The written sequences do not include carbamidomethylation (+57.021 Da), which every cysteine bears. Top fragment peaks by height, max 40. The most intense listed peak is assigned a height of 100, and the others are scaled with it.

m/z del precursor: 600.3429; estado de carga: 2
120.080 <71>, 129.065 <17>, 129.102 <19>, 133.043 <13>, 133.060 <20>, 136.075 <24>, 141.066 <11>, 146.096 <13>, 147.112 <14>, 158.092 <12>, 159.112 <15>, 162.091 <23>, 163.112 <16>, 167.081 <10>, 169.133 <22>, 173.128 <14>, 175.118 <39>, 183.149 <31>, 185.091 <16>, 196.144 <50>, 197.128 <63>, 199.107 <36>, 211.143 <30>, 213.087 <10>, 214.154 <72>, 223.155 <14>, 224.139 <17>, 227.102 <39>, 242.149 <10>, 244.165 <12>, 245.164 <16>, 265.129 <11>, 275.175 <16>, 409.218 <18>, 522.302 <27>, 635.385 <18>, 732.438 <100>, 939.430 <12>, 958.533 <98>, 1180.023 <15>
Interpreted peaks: y1 +R 175.118; y3 +SF 409.218; y4 +I 522.302; y5 +L 635.385; y6 +P 732.438; y8 +PE 958.533; b2 +QL 242.149; y1-NH3 158.092; b2-H2O 224.139; a2 214.154; internal LP-CO 183.149; internal PE-CO 199.107; internal LP 211.143; internal PE 227.102; imm F 120.080
Sequence: QLPEPLISFR (99%)
PTMs: none; Molecular formula: C56H90N14O15; Precursor mass error: +0.2 ppm; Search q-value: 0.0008; Species: Homo sapiens; Precursor neutral mass: 1198.671 Da

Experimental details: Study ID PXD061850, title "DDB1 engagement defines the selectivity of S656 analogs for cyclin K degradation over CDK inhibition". Organism(s): Homo sapiens. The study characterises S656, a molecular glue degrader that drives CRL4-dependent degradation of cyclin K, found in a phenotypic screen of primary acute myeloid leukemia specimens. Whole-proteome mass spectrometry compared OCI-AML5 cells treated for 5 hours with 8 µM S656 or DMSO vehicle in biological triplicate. Experimental condition: strain: OCI-AML5; material: cells. Enzyme used for proteolysis: trypsin. Measured on Q Exactive HF (HCD).